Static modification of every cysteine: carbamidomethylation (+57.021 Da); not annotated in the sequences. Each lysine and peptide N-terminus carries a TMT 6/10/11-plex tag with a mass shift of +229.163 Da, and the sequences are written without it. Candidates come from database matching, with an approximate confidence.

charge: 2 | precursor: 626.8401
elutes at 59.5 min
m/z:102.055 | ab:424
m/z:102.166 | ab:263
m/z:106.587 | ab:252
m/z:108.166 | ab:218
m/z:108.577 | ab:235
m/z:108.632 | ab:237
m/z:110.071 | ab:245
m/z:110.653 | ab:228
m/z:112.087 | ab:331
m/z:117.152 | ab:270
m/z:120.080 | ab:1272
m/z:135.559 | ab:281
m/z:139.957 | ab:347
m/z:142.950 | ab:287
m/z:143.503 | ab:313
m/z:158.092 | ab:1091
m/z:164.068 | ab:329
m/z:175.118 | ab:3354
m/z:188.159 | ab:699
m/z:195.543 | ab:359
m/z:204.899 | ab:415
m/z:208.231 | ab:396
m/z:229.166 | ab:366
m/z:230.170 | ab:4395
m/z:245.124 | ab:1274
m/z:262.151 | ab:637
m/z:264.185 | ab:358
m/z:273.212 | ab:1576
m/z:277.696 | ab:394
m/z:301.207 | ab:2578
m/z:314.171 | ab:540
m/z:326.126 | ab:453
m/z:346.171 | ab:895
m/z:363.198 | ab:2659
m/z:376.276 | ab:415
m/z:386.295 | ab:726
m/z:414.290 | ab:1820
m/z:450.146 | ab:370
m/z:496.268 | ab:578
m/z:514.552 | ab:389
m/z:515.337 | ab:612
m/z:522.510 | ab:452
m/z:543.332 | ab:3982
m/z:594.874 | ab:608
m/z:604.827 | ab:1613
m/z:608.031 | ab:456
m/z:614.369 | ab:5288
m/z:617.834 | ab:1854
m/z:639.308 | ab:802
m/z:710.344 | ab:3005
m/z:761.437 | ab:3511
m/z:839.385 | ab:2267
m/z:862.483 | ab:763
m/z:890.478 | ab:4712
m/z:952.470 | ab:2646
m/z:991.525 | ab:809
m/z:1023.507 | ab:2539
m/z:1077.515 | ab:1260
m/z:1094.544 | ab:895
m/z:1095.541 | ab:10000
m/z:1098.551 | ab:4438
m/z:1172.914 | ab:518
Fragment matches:
- y_1, 175.118
- y_2, 262.151
- y_3, 363.198
- y_5, 639.308
- y_6, 710.344
- y_7, 839.385
- y_8, 952.470
- b_1, 301.207
- b_2, 414.290
- b_3, 543.332
- b_4, 614.369
- b_5, 761.437
- b_6, 890.478
- b_7, 991.525
- y_1-NH3, 158.092
- y_2-NH3, 245.124
- y_3-NH3, 346.171
- a_1, 273.212
- a_2, 386.295
- a_3, 515.337
- a_6, 862.483
- parent-H2O^2, 617.834
- LEA internal, 314.171
- imm E, 102.055
- imm R-NH3, 112.087
- imm F, 120.080
- tag ion, 230.170
Ranked matches:
- ALEAFETSR (confidence 99%)
Precursor mass error: -0.4 ppm | Backbone bonds with an ion: 8 of 8 | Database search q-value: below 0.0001 | Precursor neutral mass: 1251.666 Da

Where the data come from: This sample is of Felis catus origin. Sample details: material: kidney medulla. The proteins underwent trypsin digestion. The measurements were made on Orbitrap Fusion Lumos.